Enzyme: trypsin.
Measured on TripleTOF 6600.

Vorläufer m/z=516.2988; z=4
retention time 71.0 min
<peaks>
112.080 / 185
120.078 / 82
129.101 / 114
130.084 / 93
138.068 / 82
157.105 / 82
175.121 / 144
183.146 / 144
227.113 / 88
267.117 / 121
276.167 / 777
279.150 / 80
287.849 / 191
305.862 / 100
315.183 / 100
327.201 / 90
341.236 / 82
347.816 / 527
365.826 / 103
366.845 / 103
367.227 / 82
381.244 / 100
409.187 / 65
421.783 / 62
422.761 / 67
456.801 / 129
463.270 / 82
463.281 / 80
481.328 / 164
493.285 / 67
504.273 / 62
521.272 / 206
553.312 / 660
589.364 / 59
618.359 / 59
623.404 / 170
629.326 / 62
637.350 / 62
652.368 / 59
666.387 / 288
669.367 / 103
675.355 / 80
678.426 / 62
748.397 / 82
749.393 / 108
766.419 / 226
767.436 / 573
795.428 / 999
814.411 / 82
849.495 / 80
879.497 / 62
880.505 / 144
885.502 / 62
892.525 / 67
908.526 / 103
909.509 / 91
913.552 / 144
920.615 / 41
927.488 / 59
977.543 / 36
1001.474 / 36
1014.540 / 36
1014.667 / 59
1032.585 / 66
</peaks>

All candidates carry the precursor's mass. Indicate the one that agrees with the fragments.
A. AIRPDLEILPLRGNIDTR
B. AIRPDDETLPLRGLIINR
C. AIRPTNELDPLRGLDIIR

A: AIRPDLEILPLRGNIDTR.

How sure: 99%
Labelled peaks: {"y1": 175.12, "y2": 276.17, "y4": 504.27, "y6": 675.36, "b3": 341.24, "b5": 553.31, "b6": 666.39, "b7": 795.43, "b8": 908.53, "b12³⁺": 463.28, "y7-NH3": 814.41, "y8-NH3": 927.49, "b16-NH3²⁺": 885.50}